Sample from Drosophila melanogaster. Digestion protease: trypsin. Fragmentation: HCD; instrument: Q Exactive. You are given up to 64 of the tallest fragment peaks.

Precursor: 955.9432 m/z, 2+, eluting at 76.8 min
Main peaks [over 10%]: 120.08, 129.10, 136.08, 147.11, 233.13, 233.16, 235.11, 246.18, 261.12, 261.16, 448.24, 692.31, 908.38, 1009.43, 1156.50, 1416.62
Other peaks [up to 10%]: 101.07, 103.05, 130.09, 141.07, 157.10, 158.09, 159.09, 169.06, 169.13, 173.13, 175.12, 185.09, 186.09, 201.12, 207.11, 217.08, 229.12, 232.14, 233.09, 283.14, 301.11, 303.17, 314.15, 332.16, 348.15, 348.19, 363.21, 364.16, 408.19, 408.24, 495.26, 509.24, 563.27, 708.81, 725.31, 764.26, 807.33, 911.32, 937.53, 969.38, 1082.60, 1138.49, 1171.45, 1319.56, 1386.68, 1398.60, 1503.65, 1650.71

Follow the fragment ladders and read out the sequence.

The precursor ion (m/z 955.9432, charge 2+) has a neutral mass of 1909.872 Da.

The y series goes from the C-terminus, and its starting value is water plus a proton (19.018):
y1 147.11: +128.09 = K
y2 246.18: +99.07 = V
y4 448.24: +202.06 = a gap that fits A + M, or C + V, or D + S (order open)
y5 563.27: +115.03 = D
y6 692.31: +129.04 = E
y7 807.33: +115.02 = D
y8 908.38: +101.05 = T
y9 1009.43: +101.05 = T
y10 1156.50: +147.07 = F
y11 1319.56: +163.06 = Y
y12 1416.62: +97.06 = P
y13 1503.65: +87.03 = S
y14 1650.71: +147.06 = F
Beyond the last y ion, up to the whole peptide (MH+): 260.17 = a gap that fits F + L/I (order open)

Beginning at a proton (1.007), read the b ions from the N-terminus:
b2 261.16: +260.15 = a gap that fits F + L/I (order open)
b4 495.26: +234.10 = a gap that fits A + Y, or F + S, or H + P (order open)

Result: (260.15 Da)FSPYFTTDED(202.06 Da)VK, incomplete where a mass is shown.

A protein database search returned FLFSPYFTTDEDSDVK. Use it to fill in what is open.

FL accounts for the 260.15 gap (calc. 260.152).
SD accounts for the 202.06 gap (calc. 202.059).
The peptide's calculated mass is 1909.862 Da.

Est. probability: 90%
Annotated peaks: Imm-F = 120.08 | y1-H2O = 129.10 | y1-NH3 = 130.09 | Imm-Y = 136.08 | y1 = 147.11 | int. SP-CO = 157.10 | int. SP = 185.09 | int. FS-CO = 207.11 | int. TD = 217.08 | int. PY-CO = 233.13 | a2 = 233.16 | int. FS = 235.11 | y2 = 246.18 | int. PY = 261.12 | b2 = 261.16 | int. FSP-H2O = 314.15 | int. FSP = 332.16 | int. SPY = 348.15 | int. LFS = 348.19 | int. PYF = 408.19 | y4 = 448.24 | b4 = 495.26 | int. PYFT = 509.24 | y5 = 563.27 | y6 = 692.31 | y12++ = 708.81 | int. PYFTTD = 725.31 | y7 = 807.33 | y8 = 908.38 | y9 = 1009.43 | y10-H2O = 1138.49 | y10 = 1156.50 | y11 = 1319.56 | y12-H2O = 1398.60 | y12 = 1416.62 | y13 = 1503.65 | y14 = 1650.71